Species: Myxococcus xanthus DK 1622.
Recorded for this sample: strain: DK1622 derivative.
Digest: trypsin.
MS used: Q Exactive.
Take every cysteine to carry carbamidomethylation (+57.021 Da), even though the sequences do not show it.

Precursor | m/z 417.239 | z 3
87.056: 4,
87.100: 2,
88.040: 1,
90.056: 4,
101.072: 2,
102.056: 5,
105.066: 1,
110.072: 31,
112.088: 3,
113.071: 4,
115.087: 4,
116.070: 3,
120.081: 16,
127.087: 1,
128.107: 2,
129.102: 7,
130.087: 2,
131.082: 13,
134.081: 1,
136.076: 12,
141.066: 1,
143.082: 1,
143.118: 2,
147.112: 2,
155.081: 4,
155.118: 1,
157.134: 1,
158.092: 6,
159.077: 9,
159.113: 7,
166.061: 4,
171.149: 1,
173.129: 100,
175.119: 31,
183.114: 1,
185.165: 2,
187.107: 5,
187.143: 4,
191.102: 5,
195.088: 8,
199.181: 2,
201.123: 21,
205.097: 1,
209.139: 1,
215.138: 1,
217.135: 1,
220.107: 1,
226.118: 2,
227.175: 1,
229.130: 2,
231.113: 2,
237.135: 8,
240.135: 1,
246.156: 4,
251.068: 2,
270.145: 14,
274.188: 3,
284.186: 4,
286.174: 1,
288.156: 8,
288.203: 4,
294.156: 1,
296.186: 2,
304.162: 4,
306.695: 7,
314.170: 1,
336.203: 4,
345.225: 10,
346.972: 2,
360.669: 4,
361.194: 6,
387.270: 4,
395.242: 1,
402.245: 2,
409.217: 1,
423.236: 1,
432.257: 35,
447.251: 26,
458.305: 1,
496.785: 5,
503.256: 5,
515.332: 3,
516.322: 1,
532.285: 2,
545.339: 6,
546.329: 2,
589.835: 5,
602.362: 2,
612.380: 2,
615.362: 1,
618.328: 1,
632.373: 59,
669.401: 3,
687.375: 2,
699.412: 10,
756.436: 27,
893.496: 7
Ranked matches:
1. ASVVHGPSGLAVR	near certain
Molecular formula: C54H92N18O16
Calculated mass: 1248.6939 Da
Matched intensity: 31%
Protein match: Aspartate ammonia-lyase (MXAN_3401, Q1D6X5)
Position in protein: 53-65
Precursor neutral mass: 1248.695 Da
Residues whose order the peaks leave open: none
Assignments:
175.119,y1
274.188,y2
345.225,y3
458.305,y4
515.332,y5
602.362,y6
699.412,y7
756.436,y8
893.496,y9
447.251,y9^2
496.785,y10^2
589.835,y12^2
159.077,b2
158.092,y1-17
141.066,b2-18
240.135,b3-18
131.082,a2
286.174,int SVV
294.156,int VHG
336.203,int VVH
423.236,int SVVH
110.072,Imm-H
112.088,Imm-R-17